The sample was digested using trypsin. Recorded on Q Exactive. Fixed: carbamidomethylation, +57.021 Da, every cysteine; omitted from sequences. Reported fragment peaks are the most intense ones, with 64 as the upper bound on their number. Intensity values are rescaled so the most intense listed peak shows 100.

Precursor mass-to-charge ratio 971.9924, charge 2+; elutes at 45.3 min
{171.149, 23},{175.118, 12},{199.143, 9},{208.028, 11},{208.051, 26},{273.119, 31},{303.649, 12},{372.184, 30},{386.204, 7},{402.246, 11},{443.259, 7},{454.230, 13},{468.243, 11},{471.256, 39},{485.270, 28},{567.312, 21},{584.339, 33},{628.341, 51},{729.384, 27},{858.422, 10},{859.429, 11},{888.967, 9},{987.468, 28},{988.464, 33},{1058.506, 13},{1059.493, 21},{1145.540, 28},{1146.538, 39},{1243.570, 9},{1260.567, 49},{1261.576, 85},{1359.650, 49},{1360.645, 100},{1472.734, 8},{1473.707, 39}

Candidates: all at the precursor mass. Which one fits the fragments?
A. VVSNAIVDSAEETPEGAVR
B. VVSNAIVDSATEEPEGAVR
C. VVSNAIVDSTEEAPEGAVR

VVSNAIVDSAEETPEGAVR (A). Matched b and y ions per candidate: 14 for A, 12 for B and 11 for C.

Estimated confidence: secure
Assigned peaks:
ion	m/z
y1	175.118
y4	402.246
y6	628.341
y7	729.384
y8	858.422
y9	987.468
y10	1058.506
y11	1145.540
y12	1260.567
y13	1359.650
y14	1472.734
b2	199.143
b5	471.256
b6	584.339
b5-NH3	454.230
b6-NH3	567.312
a2	171.149
a5	443.259
internal SNA	273.119
internal VSNA	372.184
internal SNAI	386.204
y9 isotope	988.464
y11 isotope	1146.538